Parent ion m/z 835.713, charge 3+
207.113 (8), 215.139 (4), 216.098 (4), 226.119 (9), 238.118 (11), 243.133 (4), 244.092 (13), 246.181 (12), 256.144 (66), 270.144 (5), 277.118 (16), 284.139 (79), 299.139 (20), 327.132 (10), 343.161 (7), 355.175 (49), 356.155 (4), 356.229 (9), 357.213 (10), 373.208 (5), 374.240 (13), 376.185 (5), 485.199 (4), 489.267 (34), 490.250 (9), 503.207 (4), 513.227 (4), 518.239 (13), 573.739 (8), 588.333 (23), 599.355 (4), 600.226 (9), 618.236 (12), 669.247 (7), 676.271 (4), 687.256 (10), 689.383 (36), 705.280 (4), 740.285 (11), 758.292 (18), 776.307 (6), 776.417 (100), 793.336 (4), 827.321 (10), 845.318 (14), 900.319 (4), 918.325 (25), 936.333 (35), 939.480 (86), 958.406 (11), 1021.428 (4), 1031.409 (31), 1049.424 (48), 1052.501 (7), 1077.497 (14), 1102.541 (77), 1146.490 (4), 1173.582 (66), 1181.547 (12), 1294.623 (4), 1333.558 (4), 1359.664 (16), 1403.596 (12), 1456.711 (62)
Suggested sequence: SGAGTEDSAC[+57.0215]IPWAYYSTVDQVK
Reliability: very strong, 99%
Modifications: carbamidomethylation on C10
Chemical formula: C109H161N27O39S
Calculated monoisotopic mass: 2504.1166 Da
Explained intensity: 83%
Bond coverage: 16 of 22
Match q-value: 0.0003
From protein: Ceruloplasmin (CP, P00450)
Species: Homo sapiens
Neutral mass: 2504.117 Da
Fragment matches: y2 246.181, y3 374.240, y4 489.267, y5 588.333, y6 689.383, y7 776.417, y8 939.480, y9 1102.541, y10 1173.582, y11 1359.664, y12 1456.711, b3 216.098, b6 503.207, b7 618.236, b9 776.307, b10 936.333, b11 1049.424, b14 1403.596, y3-H2O 356.229, y3-NH3 357.213, b5-H2O 356.155, b6-H2O 485.199, b7-H2O 600.226, b8-H2O 687.256, b9-H2O 758.292, b10-H2O 918.325, b11-H2O 1031.409, a11 1021.428, int. DQ 244.092, int. PW-CO 256.144, int. PW 284.139, int. YY-CO 299.139, int. YY 327.132, int. VDQ 343.161, int. PWA 355.175, int. PWAY 518.239

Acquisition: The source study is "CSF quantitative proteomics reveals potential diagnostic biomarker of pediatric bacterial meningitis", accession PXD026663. Taxon: Homo sapiens. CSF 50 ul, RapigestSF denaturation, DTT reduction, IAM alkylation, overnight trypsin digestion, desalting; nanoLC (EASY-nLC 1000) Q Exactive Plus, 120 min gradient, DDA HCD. Sample details: material: cerebrospinal fluid. Enzymatic digestion was performed using trypsin. Processing: isotope clusters collapsed and converted to charge 1; other peaks left as measured.